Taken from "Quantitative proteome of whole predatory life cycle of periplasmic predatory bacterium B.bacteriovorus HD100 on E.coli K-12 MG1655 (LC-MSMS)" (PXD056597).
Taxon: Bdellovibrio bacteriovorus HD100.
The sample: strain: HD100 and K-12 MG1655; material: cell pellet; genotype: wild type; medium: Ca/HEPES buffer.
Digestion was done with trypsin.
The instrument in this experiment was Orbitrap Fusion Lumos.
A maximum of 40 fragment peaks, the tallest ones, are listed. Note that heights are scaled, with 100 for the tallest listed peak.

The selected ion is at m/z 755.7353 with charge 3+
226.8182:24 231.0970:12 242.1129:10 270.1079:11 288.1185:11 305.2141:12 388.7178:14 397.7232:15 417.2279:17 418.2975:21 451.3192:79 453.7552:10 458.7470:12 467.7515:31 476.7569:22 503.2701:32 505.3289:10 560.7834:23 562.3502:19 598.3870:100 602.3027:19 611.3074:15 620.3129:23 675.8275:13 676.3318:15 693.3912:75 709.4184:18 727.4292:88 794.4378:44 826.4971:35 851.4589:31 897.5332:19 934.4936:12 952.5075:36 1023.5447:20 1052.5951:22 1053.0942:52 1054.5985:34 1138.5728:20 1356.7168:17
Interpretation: [TMTpro]-LSGMTGTADTEAVEFK[TMTpro]
Match confidence: confident
Modified residues: a TMTpro tag on the N-terminus and a TMTpro tag on K16; Elemental formula: C86[13C]14H163N19[15N]4O33S; Calculated monoisotopic mass: 2264.1855 Da; Mass error: -0.7 ppm; Species: Bdellovibrio bacteriovorus; Stretches of unproven order: T10-E11
Identified fragments:
ion	m/z
y1+ +K[TMTpro]	451.3192
y2+ +F	598.3870
y3+ +E	727.4292
y4+ +V	826.4971
y5+ +A	897.5332
b1+ +[TMTpro]-L	418.2975
b2+ +S	505.3289
b3+ +G	562.3502
b4+ +M	693.3912
b5+ +T	794.4378
b6+ +G	851.4589
b7+ +T	952.5075
b8+ +A	1023.5447
b9+ +D	1138.5728
y3-H2O+	709.4184
b7-H2O+	934.4936
int. TE	231.0970
int. TAD-H2O	270.1079
int. TAD	288.1185
intact tag	305.2141